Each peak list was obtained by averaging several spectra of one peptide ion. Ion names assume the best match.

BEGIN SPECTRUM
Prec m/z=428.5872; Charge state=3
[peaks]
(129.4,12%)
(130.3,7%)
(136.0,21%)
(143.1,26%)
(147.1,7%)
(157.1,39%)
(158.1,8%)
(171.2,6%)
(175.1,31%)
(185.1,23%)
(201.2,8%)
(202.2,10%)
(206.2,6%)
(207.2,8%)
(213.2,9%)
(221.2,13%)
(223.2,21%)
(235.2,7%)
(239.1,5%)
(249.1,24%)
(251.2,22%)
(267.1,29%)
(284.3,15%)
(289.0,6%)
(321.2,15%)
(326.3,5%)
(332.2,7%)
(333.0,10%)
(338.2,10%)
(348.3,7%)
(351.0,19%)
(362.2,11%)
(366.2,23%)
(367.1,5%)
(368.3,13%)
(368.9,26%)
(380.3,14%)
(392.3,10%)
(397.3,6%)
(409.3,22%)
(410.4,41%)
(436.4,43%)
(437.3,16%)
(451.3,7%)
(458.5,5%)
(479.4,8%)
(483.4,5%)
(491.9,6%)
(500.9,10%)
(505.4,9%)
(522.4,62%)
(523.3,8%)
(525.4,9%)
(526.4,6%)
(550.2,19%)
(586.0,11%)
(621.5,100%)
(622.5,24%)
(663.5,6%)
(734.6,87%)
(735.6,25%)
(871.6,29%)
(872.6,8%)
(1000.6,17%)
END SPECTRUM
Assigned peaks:
y1 175.1
y2 338.2
y3 409.3
y4 522.4
y5 621.5
y6 734.6
y7 871.6
y7^2 436.4
y8 1000.6
y8^2 500.9
y10^2 586.0
b2 185.1
b3 284.3
b6 663.5
b6^2 332.2
y2-NH3 321.2
y3-NH3 392.3
y8-H2O^2 491.9
y1-H2O or a2 157.1
y9^2 or b5 550.2
immonium Y 136.0
y4 M+1 523.3
y5 M+1 622.5
y6 M+1 735.6
y7 M+1 872.6
Best match: LAVEHLVLAYR - 99%
Mods: none
Formula: C60H98N16O15
Theoretical neutral mass: 1282.7398 Da
Explained intensity: 57%

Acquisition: Sample from Zea mays. Fragmentation | HCD. Fragments were measured at unit resolution, so match them within 0.5 m/z.